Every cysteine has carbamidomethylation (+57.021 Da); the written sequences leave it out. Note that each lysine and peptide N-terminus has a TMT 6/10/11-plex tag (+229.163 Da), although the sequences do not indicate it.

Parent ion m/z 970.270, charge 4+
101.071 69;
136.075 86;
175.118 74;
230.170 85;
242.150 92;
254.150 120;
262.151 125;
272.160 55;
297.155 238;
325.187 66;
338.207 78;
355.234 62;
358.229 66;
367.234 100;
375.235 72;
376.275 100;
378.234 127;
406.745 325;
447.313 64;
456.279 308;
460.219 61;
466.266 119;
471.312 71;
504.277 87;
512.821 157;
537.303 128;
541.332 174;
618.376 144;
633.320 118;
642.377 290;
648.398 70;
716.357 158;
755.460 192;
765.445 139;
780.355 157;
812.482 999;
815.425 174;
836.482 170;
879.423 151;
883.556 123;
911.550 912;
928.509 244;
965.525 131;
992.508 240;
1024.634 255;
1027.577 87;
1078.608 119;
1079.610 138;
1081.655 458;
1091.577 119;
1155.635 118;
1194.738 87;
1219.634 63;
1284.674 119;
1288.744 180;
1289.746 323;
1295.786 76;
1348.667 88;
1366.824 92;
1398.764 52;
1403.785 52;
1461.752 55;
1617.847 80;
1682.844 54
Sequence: QLGNLGVLGITAPAQYGGSGLGYLEQVLVM[Oxidation]EEISR
Match confidence: very strong, 99%
Molecular formula: C169[13C]4H282N43[15N]O54S
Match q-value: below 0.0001
Species: Felis catus
Neutral mass: 3877.051 Da
Ions assigned:
- 175.118: y1 +R
- 262.151: y2 +S
- 375.235: y3 +I
- 504.277: y4 +E
- 633.320: y5 +E
- 780.355: y6 +M[Oxidation]
- 879.423: y7 +V
- 992.508: y8 +L
- 1091.577: y9 +V
- 1219.634: y10 +Q
- 1348.667: y11 +E
- 1461.752: y12 +L
- 358.229: b1 +Q
- 471.312: b2 +L
- 642.377: b4 +GN
- 755.460: b5 +L
- 812.482: b6 +G
- 911.550: b7 +V
- 1024.634: b8 +L
- 1081.655: b9 +G
- 1194.738: b10 +I
- 1295.786: b11 +T
- 1366.824: b12 +A
- 716.357: y6-CH4SO
- 815.425: y7-CH4SO
- 928.509: y8-CH4SO
- 1027.577: y9-CH4SO
- 1155.635: y10-CH4SO
- 1284.674: y11-CH4SO
- 1617.847: y14-CH4SO
- 883.556: a7
- 254.150: int(GIT-H2O)
- 272.160: int(GIT)
- 297.155: int(PAQ)
- 460.219: int(PAQY)
- 101.071: imm. Q
- 136.075: imm. Y
- 230.170: cleaved tag

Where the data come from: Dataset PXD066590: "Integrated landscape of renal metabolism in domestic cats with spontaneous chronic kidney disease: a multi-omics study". Sample from Felis catus. The proteins were cleaved with trypsin. Data were collected on Orbitrap Fusion Lumos.